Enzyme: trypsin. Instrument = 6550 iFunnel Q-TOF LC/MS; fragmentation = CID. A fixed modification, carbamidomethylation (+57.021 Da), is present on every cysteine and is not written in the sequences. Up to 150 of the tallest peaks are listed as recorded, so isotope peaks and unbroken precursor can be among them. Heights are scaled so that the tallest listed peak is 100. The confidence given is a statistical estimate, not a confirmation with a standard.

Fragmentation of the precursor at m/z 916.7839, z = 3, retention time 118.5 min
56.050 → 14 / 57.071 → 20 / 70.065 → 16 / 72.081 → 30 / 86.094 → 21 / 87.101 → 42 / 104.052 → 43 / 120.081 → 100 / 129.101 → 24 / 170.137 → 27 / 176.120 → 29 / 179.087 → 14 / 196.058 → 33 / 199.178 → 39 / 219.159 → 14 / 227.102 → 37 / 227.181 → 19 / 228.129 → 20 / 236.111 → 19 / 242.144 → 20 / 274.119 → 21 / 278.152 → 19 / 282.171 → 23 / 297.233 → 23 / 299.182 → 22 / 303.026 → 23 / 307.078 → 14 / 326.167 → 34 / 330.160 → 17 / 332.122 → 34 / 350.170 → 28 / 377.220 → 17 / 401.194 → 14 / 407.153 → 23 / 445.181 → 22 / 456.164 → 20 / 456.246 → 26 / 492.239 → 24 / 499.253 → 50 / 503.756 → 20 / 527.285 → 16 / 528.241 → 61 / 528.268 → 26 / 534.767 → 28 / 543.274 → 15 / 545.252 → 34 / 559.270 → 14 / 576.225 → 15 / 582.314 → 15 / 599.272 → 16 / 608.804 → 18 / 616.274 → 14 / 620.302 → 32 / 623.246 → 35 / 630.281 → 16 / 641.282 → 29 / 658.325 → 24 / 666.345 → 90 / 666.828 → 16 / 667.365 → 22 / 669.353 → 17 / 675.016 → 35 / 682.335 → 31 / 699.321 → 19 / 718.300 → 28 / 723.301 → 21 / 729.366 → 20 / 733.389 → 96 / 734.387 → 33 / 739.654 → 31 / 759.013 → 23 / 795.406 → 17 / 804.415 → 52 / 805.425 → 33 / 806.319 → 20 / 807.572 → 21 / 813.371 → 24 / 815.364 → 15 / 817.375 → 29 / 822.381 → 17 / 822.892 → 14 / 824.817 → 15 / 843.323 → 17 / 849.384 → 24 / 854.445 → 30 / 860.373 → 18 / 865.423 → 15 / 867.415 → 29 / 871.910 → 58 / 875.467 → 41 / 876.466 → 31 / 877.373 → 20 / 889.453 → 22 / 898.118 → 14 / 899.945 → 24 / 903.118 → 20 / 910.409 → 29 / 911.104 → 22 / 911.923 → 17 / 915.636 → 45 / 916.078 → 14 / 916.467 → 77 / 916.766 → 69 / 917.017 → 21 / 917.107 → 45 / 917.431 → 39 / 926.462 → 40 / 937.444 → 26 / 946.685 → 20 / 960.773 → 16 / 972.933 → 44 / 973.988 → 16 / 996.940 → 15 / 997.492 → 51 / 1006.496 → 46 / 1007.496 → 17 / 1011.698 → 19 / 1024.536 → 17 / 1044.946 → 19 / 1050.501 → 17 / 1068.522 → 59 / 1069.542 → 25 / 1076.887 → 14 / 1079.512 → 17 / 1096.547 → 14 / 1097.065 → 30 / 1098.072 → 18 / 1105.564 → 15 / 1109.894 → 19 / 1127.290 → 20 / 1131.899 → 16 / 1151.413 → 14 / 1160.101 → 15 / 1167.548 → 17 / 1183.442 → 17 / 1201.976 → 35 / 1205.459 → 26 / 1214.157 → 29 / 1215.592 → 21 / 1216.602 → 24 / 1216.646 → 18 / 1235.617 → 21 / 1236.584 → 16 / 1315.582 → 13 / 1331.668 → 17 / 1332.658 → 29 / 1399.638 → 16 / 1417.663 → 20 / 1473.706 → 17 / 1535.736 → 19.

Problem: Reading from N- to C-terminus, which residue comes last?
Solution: That is lysine (K).

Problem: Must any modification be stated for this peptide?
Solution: No, none to report.

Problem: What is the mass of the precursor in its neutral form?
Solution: The calculation (m/z − 1.00728) × 3 returns 2747.330 Da.

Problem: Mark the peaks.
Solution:
* 70.065 = Imm-P
* 72.081 = Imm-V
* 86.094 = Imm-L/I
* 104.052 = Imm-M
* 120.081 = Imm-F
* 129.101 = y1-18
* 199.178 = a2
* 274.119 = int. MAA
* 278.152 = y2
* 326.167 = int. PEV
* 377.220 = y3
* 456.246 = b4
* 492.239 = y4
* 503.756 = y9^2
* 528.241 = int. PEVMA
* 608.804 = y11-18^2
* 620.302 = y5
* 666.345 = y12^2
* 682.335 = b6
* 733.389 = y6
* 734.387 = y6 13C
* 795.406 = b7
* 804.415 = y7
* 805.425 = y7 13C
* 867.415 = y16-18^2
* 875.467 = y8
* 876.466 = y8 13C
* 911.104 = prec-17^3
* 911.923 = y17^2
* 926.462 = b8
* 997.492 = b9
* 1006.496 = y9
* 1007.496 = y9 13C
* 1050.501 = b10-18
* 1068.522 = b10
* 1105.564 = y10
* 1215.592 = b11
* 1216.602 = y11-18
* 1331.668 = y12
* 1399.638 = b13-18
* 1417.663 = b13

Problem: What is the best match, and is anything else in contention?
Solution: ILNDPELMAAFSDPEVMAALQDVMK [0.99]

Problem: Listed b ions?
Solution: b4, b6, b7, b8, b9, b10, b11 and b13.

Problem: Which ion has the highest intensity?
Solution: The peak at m/z 120.081 comes from Imm-F, that is, the immonium ion of phenylalanine.

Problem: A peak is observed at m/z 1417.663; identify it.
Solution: m/z 1417.663 = b13; the first 13 residues (ILNDPELMAAFSD), charge 1+.